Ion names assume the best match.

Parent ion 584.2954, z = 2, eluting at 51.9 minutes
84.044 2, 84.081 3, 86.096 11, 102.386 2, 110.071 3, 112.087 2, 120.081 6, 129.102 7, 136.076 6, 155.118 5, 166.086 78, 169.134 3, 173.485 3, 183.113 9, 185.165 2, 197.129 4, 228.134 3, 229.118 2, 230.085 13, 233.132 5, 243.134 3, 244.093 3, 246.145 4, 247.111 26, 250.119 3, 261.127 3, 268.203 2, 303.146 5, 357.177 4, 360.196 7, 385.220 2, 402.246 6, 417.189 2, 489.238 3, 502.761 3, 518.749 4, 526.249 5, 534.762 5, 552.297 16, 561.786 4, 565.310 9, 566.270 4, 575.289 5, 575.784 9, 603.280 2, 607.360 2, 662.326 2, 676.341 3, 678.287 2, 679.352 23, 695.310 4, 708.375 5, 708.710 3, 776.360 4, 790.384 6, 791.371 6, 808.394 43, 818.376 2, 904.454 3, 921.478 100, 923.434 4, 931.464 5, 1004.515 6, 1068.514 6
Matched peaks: y2 = 246.145, y3 = 402.246, y4 = 565.310, y5 = 679.352, y6 = 808.394, y7 = 921.478, y8 = 1068.514, y8^2 = 534.762, b2 = 247.111, b3 = 360.196, b4 = 489.238, b5 = 603.280, b8^2 = 518.749, y2-18 = 228.134, y2-17 = 229.118, y3-17 = 385.220, y5-17 = 662.326, y6-18 = 790.384, y6-17 = 791.371, y7-17 = 904.454, y8-64 = 1004.515, y8-64^2 = 502.761, y8-17^2 = 526.249, b2-64 = 183.113, precursor-64^2 = 552.297, precursor-18^2 = 575.289, precursor-17^2 = 575.784, M[Oxidation]L-28 internal = 233.132, LE internal = 243.134, EN internal = 244.093, M[Oxidation]L internal = 261.127, LEN internal = 357.177, Imm-E-18 = 84.044, Imm-L/I = 86.096, Imm-R-17 = 112.087, Imm-Y = 136.076
Best match: VM[Oxidation]LENYRNL
P(correct): 0.99
Formula: C50H82N14O16S; Calculated mass: 1166.5754 Da; Precursor mass error: +0.7 ppm; Share of listed intensity explained: 66%; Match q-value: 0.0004; Precursor neutral mass: 1166.576 Da

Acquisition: The sample originates from Homo sapiens. Experimental condition: run type: fraction series; strain: SK-N-MC expressing HLA-A*02:01; material: cells; health: Ewing sarcoma; treatment: interferon gamma; dose: 100 IU/mL; time: 24 h; extract: HLA class I peptides (bb7.2 immunoprecipitation); fraction: 10. Sample preparation did not include digestion with a protease. Data were collected with HCD fragmentation on Orbitrap Fusion.